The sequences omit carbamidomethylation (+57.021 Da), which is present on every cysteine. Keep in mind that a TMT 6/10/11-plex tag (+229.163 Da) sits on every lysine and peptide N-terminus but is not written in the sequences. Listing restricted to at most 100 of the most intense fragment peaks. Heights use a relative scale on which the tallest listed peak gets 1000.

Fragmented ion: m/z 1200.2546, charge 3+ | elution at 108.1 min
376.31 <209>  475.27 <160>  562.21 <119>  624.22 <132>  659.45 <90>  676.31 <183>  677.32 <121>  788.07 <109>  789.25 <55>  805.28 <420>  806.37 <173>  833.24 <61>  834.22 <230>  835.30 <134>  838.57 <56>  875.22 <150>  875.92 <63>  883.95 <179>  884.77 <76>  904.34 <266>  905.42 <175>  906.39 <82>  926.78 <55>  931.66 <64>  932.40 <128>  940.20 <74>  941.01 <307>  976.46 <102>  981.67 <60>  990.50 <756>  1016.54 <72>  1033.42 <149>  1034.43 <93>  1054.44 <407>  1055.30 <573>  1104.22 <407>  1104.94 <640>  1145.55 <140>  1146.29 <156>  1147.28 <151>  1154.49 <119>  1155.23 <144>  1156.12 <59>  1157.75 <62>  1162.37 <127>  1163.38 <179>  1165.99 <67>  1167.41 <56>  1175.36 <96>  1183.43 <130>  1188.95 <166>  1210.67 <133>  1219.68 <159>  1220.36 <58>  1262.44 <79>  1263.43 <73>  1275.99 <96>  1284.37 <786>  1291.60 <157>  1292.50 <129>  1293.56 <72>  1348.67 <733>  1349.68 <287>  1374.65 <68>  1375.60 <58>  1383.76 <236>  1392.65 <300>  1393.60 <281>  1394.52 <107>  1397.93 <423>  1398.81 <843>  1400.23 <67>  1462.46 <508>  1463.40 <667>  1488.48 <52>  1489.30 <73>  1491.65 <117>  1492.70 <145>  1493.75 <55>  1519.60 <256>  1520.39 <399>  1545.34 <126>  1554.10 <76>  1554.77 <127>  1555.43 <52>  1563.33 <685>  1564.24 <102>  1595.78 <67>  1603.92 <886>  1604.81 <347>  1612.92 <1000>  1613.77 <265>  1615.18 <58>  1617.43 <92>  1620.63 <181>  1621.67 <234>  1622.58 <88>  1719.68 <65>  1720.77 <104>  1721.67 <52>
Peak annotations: y1 376.31, y2 475.27, y3 562.21, b4 624.22, y4 676.31, y5 805.28, y5 13C 806.37, b13++ 833.24, b6 834.22, b6 13C 835.30, b14++ 883.95, y6 904.34, y6 13C 905.42, b15++ 940.20, y7-NH3 1016.54, y7 1033.42, y7 13C 1034.43, b17++ 1054.44, y17++ 1104.94, b19-H2O++ or y8-NH3 1145.55, b19++ 1154.49, y8 1162.37, b10 1262.44, b10 13C 1263.43, y9 1291.60, y9 13C 1292.50, y10 1392.65, y10 13C 1393.60, b23++ 1397.93, b24++ 1462.46, y11 1491.65, b25++ 1519.60, y12 1620.63, y13 1719.68
Proposed sequence: HGAEPLPSEDENCTLVEVTEEEVENSVK (prob. 99%)
Elemental formula: C146[13C]8H246N36[15N]2O58S | Calculated monoisotopic mass: 3597.7398 Da | Error: +0.6 ppm | Matched intensity: 33% | Bond coverage: 19 of 27 | Taxon: Mus musculus | Order taken from the database: H1-E4, P5-L6, P7-D10, N12-C13

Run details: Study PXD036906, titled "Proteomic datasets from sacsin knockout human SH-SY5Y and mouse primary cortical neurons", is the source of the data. This sample is of Mus musculus origin. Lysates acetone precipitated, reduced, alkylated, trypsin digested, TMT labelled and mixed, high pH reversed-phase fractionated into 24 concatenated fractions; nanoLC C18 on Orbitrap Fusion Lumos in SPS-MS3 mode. The sample was digested using trypsin. Ions fragmented via CID. Expect fragment mass errors of up to 0.5 m/z.